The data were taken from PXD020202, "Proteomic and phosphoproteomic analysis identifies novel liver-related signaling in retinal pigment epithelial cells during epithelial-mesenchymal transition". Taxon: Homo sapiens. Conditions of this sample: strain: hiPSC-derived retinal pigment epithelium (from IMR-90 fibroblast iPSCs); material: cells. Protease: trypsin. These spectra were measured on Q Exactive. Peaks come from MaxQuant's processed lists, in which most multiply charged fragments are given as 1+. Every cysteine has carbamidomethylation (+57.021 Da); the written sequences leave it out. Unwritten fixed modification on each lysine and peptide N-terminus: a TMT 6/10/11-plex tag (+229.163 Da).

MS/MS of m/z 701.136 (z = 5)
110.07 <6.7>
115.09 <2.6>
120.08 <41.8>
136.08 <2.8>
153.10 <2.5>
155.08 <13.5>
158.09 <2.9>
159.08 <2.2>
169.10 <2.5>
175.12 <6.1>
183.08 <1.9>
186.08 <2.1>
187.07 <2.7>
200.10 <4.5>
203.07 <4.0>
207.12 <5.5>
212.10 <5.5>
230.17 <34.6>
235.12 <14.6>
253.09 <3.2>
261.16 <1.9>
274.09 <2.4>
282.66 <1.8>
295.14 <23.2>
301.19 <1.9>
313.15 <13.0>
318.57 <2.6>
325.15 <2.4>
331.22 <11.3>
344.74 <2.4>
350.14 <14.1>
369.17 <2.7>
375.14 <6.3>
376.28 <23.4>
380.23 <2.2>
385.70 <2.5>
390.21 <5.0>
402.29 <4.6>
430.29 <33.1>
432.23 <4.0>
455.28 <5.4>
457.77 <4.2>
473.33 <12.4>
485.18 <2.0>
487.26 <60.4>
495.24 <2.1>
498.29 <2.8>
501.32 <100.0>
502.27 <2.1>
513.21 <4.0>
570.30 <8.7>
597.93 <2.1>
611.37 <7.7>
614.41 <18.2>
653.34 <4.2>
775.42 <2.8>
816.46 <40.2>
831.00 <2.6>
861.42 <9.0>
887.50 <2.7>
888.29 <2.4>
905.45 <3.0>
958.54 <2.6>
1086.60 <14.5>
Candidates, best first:
1. TVAISDAAQLPHDYCTTPGGTLFSTT(+79.97)PGGTR [75%]
Measured neutral mass: 3500.644 Da
Explained peaks: 175.12: y1, 390.21: y4, 487.26: y5, 331.22: b1, 430.29: b2, 501.32: b3, 614.41: b4, 816.46: b6, 887.50: b7, 958.54: b8, 1086.60: b9, 158.09: y1-17, 570.30: y6-98, 905.45: y9-98, 402.29: a2, 473.33: a3, 155.08: int PG, 159.08: int GT, 187.07: int DA, 200.10: int AQ, 203.07: int SD, 207.12: int PH-28, 212.10: int PGG, 235.12: int PH, 253.09: int HD, 261.16: int LF, 313.15: int TPGG, 350.14: int PHD, 513.21: int PHDY, 110.07: imm H, 120.08: imm F, 136.08: imm Y, 230.17: whole tag